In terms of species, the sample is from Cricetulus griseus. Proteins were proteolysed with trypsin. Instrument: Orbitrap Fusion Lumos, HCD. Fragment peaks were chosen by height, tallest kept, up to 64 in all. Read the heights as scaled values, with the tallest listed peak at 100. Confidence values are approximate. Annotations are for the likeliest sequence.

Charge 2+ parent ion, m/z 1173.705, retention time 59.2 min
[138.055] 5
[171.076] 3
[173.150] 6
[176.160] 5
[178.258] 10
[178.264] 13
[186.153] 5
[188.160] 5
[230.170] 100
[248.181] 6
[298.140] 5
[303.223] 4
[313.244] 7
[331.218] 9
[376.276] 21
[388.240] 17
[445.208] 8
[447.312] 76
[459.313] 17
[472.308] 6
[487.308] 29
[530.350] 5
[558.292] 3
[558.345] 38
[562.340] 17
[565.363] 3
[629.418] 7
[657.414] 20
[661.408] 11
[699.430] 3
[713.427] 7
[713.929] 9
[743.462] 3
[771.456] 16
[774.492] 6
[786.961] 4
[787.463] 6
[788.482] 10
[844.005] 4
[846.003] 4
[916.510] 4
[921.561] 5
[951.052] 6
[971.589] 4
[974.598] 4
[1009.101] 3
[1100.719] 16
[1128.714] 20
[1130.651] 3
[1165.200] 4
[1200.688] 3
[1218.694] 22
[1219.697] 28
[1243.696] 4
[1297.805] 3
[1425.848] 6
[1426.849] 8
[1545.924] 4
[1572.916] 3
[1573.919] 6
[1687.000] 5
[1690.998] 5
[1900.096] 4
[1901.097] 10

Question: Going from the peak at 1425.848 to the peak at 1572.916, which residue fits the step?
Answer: Peak-to-peak difference 147.068; matches phenylalanine (F), residue mass 147.068.

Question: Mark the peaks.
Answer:
376.276 → y1+ +K[TMT6plex]
447.312 → y2+ +A
562.340 → y3+ +D
661.408 → y4+ +V
774.492 → y5+ +I
921.561 → y6+ +F
1218.694 → y9+ +PAE
788.482 → y10++ +K[TMT6plex]
331.218 → b1+ +[TMT6plex]-T
388.240 → b2+ +G
487.308 → b3+ +V
558.345 → b4+ +A
657.414 → b5+ +V
771.456 → b6+ +N
1128.714 → b7+ +K[TMT6plex]
1425.848 → b10+ +PAE
713.427 → b10++
1572.916 → b11+ +F
786.961 → b11++
1900.096 → b14+ +IVD
1200.688 → y9-H2O+
303.223 → a1+
459.313 → a3+
530.350 → a4+
629.418 → a5+
743.462 → a6+
1100.719 → a7+
1165.200 → precursor-NH3++
298.140 → int(PAE)
445.208 → int(PAEF)
472.308 → int(NK[TMT6plex])
558.292 → int(PAEFI)
230.170 → tag ion
713.929 → b10++ 13C
787.463 → b11++ 13C
1219.697 → y9+ 13C
1426.849 → b10+ 13C
1573.919 → b11+ 13C

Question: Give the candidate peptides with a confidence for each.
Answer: [TMT6plex]-TGVAVNK[TMT6plex]PAEFIVDAK[TMT6plex]
Match confidence: firm, 99%

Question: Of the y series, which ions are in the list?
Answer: y1, y2, y3, y4, y5, y6, y9 and y10.

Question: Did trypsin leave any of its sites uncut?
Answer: No.

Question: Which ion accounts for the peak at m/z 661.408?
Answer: The peak at m/z 661.408 is assigned to y4+, which represents the last 4 residues (VDAK), charge 1+.

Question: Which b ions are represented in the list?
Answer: b1, b2, b3, b4, b5, b6, b7, b10, b11 and b14.